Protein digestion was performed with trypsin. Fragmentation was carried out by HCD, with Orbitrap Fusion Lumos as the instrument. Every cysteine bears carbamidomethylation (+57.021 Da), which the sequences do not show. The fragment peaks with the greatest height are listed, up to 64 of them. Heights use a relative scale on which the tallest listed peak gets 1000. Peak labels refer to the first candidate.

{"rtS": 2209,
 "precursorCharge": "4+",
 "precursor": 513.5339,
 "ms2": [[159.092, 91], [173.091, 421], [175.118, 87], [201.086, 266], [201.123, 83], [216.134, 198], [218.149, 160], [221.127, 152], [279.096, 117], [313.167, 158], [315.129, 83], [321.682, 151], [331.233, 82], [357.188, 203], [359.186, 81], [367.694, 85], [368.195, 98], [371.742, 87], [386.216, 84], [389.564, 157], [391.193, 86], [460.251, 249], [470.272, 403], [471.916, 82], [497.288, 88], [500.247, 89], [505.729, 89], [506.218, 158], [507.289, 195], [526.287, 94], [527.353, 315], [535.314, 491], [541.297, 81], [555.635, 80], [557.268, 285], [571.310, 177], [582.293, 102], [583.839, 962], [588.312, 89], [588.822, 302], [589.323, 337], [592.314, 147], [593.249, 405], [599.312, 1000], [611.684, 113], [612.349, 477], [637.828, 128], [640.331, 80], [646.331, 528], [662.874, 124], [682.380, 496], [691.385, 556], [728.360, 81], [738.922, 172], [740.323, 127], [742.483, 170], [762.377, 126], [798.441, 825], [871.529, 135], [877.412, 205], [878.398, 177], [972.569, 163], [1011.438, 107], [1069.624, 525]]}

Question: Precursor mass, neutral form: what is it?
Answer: 2050.106 Da, which is the difference m/z − 1.00728 multiplied by 4.

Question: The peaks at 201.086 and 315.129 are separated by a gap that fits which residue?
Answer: The peaks are 114.043 apart, matching asparagine (N) with residue mass 114.043.

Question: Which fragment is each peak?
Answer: 173.091 -> a2; 201.086 -> b2; 201.123 -> y2-NH3; 216.134 -> internal-SK; 218.149 -> y2; 315.129 -> b3; 331.233 -> y3; 357.188 -> internal-NK[GG]; 371.742 -> y7(2+); 389.564 -> y11(3+); 470.272 -> internal-NK[GG]I; 527.353 -> y5; 535.314 -> y10(2+); 557.268 -> b4; 582.293 -> b11-NH3(2+); 583.839 -> y11(2+); 599.312 -> internal-ENK[GG]I; 612.349 -> y12(2+); 640.331 -> internal-PPTESK; 662.874 -> y13(2+); 682.380 -> y14-H2O(2+); 691.385 -> y14(2+); 738.922 -> y15-H2O(2+); 742.483 -> y7; 871.529 -> y8; 972.569 -> y9; 1069.624 -> y10

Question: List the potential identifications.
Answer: AENK[GG]IGTGPPTESKPVIAK - firm, 99%

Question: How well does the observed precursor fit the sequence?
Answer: The calculated m/z is 513.5337, so the error is +0.3 ppm.

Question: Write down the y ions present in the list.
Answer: y2, y3, y5, y7, y8, y9, y10, y11, y12, y13 and y14.